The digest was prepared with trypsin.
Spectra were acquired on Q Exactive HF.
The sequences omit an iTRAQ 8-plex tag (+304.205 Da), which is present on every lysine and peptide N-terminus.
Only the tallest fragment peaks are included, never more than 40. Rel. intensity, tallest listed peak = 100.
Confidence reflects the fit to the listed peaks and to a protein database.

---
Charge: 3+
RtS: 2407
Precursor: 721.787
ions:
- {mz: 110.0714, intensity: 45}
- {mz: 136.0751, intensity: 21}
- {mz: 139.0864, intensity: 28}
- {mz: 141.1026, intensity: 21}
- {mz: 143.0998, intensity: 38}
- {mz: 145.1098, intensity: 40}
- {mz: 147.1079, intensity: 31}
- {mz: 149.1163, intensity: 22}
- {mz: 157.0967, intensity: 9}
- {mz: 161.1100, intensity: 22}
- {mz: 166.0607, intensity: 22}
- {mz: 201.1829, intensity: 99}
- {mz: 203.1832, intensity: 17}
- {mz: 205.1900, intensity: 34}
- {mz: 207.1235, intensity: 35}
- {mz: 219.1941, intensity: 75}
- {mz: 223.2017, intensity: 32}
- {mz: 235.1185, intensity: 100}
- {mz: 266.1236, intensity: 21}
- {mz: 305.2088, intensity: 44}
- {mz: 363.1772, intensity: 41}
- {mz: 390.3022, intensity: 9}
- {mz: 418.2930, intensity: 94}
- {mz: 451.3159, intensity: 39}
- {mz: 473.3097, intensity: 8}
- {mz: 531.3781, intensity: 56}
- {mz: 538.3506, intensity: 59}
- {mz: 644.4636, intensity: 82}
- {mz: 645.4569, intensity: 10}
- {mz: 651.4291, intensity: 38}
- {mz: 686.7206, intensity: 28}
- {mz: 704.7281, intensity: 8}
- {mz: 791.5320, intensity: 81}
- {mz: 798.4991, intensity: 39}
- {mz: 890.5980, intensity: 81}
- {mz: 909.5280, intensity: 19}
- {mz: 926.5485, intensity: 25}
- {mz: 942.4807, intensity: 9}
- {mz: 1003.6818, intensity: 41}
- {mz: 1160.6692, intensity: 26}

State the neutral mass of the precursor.
2162.339 Da; that is (m/z − 1.00728) times 3.

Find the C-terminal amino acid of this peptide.
K, that is, lysine.

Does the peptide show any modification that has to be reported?
No, nothing to report.

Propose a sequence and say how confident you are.
* ILIFVIPHQFISK (very high)

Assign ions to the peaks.
* 110.07 = imm(H)
* 207.12 = int(PH-CO)
* 235.12 = int(PH)
* 266.12 = int(HQ)
* 305.21 = tag ion
* 363.18 = int(PHQ)
* 390.30 = a1
* 418.29 = b1
* 451.32 = y1
* 473.31 = int(LIFV)
* 531.38 = b2
* 538.35 = y2
* 644.46 = b3
* 651.43 = y3
* 791.53 = b4
* 798.50 = y4
* 890.60 = b5
* 909.53 = y5-NH3
* 926.55 = y5
* 1003.68 = b6
* 1160.67 = y7

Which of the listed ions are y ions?
y1, y2, y3, y4, y5 and y7.

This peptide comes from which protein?
Glycerol-3-phosphate dehydrogenase [NAD(+)] (A0A3Q1GP60), residues 141 to 153 (other genes whose proteins hold it: 1).